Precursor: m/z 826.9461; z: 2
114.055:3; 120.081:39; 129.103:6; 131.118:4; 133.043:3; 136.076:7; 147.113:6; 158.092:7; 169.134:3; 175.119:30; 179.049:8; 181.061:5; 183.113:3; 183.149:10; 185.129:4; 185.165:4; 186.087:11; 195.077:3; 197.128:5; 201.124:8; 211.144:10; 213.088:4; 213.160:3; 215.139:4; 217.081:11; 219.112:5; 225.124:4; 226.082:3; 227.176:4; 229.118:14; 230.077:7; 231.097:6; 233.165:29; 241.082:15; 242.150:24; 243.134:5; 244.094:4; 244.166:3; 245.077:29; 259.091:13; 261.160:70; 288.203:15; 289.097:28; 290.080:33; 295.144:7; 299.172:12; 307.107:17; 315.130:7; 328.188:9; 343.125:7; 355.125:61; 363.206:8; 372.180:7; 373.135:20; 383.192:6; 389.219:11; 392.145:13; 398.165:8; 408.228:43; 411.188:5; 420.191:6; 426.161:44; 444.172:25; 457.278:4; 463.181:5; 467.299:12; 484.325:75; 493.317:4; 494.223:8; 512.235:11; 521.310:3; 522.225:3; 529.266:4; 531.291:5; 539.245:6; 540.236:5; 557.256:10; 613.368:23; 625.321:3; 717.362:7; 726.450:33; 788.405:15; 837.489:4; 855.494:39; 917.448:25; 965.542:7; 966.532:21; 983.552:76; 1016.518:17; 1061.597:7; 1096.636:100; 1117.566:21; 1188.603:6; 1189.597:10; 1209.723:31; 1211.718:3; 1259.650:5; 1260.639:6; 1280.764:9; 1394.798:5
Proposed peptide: EENALLQELEPVLR - 99%
Modified residues: none
Formula: C72H121N19O25
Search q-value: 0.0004
Measured neutral mass: 1651.878 Da
Residues whose order the peaks leave open: P11-V12
Assignments: y9 = 1096.636, y8 = 983.552, y4 = 484.325, b3-H2O = 355.125, b4-H2O = 426.161, y7 = 855.494, y6 = 726.450, y10 = 1209.723, y1 = 175.119, b4 = 444.172, internal-LQ = 242.150, y5 = 613.368, y8-NH3 = 966.532, b3 = 373.135, y2 = 288.203, b2-H2O = 241.082, b2 = 259.091, internal-NAL = 299.172, y4-NH3 = 467.299, internal-NA = 186.087, b5 = 557.256, y11 = 1280.764, y8-H2O = 965.542, internal-ENA = 315.130, y1-NH3 = 158.092, b5-H2O = 539.245, a2 = 231.097, b5-NH3 = 540.236, internal-PV = 197.128, internal-EL = 243.134, y12 = 1394.798, y7-H2O = 837.489, internal-EL-H2O = 225.124, a5 = 529.266, internal-EN = 244.094, internal-VL-CO = 185.165, internal-LL = 227.176, internal-EL-CO = 215.139, internal-AL = 185.129, internal-VL = 213.160, internal-PV-CO = 169.134, internal-EN-H2O = 226.082

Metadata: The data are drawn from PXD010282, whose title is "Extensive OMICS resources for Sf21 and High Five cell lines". Species listed for the study: Spodoptera frugiperda and Trichoplusia ni. Proteins were subjected to digestion with trypsin. Charge deconvolution was applied to those fragments whose charge was readable.